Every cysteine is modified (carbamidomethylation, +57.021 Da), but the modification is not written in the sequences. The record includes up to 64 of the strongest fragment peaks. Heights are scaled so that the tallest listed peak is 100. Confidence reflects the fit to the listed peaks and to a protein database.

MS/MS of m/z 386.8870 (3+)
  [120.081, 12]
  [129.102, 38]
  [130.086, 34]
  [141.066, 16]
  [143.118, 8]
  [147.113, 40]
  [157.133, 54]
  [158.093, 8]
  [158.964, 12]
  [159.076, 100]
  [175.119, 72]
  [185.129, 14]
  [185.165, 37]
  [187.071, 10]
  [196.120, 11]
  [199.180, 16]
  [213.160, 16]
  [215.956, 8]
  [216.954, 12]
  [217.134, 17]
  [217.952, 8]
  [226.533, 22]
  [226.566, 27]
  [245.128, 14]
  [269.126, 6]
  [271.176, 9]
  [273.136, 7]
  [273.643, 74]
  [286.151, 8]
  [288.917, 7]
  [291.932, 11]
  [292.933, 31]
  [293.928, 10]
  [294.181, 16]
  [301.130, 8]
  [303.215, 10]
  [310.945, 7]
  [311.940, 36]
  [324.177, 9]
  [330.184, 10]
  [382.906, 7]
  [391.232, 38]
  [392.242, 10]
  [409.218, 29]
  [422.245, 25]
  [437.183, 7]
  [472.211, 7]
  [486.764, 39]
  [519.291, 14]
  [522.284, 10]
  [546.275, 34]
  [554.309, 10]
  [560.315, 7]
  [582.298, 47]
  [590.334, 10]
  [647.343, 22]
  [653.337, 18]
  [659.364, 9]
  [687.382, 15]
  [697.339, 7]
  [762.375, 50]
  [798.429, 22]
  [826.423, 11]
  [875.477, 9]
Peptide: VLAIDSGAEKR
Posterior probability: 0.99
Mass error: -1.1 ppm
Matched intensity: 17%
Bonds covered: 6 of 10
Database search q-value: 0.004
Neutral mass: 1157.639 Da
Peak labels:
175.119 → y1
303.215 → y2
560.315 → y5
647.343 → y6
324.177 → y6^2
762.375 → y7
213.160 → b2
158.093 → y1-NH3
185.165 → a2
Probably co-isolated: DAERPAGAPFK [z=3] - y1 147.113, b2 187.071, y2 294.181, y3 391.232, b4 472.211, y5 519.291, y7 687.382

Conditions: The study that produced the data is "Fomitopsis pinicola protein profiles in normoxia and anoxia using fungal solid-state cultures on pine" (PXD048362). The sample analysed here came from Fomitopsis pinicola. Digestion: trypsin. Measured on Orbitrap Exploris 480.